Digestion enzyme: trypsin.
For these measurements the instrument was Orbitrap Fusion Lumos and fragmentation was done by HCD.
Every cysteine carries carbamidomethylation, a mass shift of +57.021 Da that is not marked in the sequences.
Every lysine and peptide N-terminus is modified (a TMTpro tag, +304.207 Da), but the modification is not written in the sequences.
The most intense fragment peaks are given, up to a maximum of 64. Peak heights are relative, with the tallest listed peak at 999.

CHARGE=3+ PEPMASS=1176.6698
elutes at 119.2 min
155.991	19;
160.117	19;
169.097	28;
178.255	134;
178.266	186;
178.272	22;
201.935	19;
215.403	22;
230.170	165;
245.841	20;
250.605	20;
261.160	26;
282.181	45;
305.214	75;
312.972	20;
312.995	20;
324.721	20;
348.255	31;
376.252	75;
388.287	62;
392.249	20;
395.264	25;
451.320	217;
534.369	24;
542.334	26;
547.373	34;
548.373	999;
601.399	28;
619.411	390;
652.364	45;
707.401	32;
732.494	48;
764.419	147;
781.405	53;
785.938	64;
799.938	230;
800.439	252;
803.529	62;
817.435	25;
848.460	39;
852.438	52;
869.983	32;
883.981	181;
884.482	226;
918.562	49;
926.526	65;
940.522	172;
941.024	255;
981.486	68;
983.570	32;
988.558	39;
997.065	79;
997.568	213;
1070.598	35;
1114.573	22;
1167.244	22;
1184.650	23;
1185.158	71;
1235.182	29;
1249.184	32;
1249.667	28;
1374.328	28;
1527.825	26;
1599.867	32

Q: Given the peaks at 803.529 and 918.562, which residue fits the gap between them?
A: The interval measures 115.033 and matches aspartate (D), residue mass 115.027.

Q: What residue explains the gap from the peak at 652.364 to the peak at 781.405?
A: They sit 129.041 apart, and that matches glutamate (E) (residue mass 129.043).

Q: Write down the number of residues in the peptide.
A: It has 24 residues.

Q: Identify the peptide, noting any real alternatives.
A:
#1 AFEEAEKNAPAIIFIDELDAIAPK (firm, 99%)

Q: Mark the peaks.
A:
169.097	int(AP)
261.160	int(IF)
282.181	int(PAI)
305.214	intact tag
348.255	a1
376.252	b1
395.264	int(PAII)
451.320	y1
542.334	int(PAIIF)
548.373	y2
601.399	y3-H2O
619.411	y3
652.364	b3
707.401	b7²⁺
732.494	y4
764.419	b8²⁺
781.405	b4
799.938	b9²⁺
800.439	b9²⁺ iso1
803.529	y5
848.460	b10²⁺
852.438	b5
883.981	b11²⁺
884.482	b11²⁺ iso1
918.562	y6
940.522	b12²⁺
941.024	b12²⁺ iso1
981.486	b6
988.558	b13-NH3²⁺
997.065	b13²⁺
1070.598	b14²⁺
1184.650	b16²⁺
1249.184	b17²⁺
1527.825	b8

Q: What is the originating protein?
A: Transitional endoplasmic reticulum ATPase (Vcp, Q01853), residues 289 to 312.

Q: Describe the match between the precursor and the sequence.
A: The computed m/z is 1176.6654; the error is therefore +3.7 ppm.